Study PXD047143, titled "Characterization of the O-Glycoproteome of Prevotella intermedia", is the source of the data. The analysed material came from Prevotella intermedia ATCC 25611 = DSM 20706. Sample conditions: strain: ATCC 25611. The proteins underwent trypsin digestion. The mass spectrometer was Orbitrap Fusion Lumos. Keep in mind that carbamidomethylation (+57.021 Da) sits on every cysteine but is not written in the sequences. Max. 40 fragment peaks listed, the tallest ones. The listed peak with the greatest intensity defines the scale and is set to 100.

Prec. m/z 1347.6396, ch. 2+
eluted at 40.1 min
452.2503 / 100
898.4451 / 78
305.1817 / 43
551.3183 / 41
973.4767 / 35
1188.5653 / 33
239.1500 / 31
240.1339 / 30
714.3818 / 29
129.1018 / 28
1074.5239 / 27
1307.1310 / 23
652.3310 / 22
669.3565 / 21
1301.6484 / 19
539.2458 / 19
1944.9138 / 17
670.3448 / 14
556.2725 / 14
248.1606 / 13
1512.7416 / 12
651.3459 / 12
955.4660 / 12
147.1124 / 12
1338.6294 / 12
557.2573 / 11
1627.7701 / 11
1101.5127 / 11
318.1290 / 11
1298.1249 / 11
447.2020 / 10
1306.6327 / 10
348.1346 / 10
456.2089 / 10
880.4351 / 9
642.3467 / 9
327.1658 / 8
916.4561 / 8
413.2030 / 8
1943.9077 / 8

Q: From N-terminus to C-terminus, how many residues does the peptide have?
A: It contains 23 residues.

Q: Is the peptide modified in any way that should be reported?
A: Yes. On the peptide: oxidation on M11 and oxidation on W17.

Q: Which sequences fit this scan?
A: QKSETISTQDM[Oxidation]QLNTGW[Oxidation]YVFGTK
Chance of being right: 0.90
Alternative assignments: none in contention

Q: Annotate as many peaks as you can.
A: 147.1124 -> y1, 248.1606 -> y2, 305.1817 -> y3, 452.2503 -> y4, 551.3183 -> y5, 714.3818 -> y6, 916.4561 -> y7, 973.4767 -> y8, 1074.5239 -> y9, 1188.5653 -> y10, 1301.6484 -> y11, 129.1018 -> y1-H2O, 898.4451 -> y7-H2O, 955.4660 -> y8-H2O, 1512.7416 -> y13-CH4SO, 1627.7701 -> y14-CH4SO, 1943.9077 -> y17-CH4SO, 239.1500 -> b2-H2O, 240.1339 -> b2-NH3, 327.1658 -> b3-NH3, 456.2089 -> b4-NH3, 556.2725 -> b5-H2O, 557.2573 -> b5-NH3, 669.3565 -> b6-H2O, 670.3448 -> b6-NH3, 1101.5127 -> b10-NH3, 1338.6294 -> p-H2O++, 318.1290 -> int. SET, 1944.9138 -> y17-CH4SO 13C

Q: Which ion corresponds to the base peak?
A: The ion y4 accounts for m/z 452.2503: the last 4 residues (FGTK), charge 1+.

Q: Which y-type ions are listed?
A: y1, y2, y3, y4, y5, y6, y7, y8, y9, y10 and y11.

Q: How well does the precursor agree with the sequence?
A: Against the calculated m/z of 1347.6394, the error is +0.1 ppm.

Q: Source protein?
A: Phosphonate ABC transporter phosphate-binding periplasmic component (CTI18_05415, A0A1P8JM30), residues 195 to 217 (other genes whose proteins hold it: 5).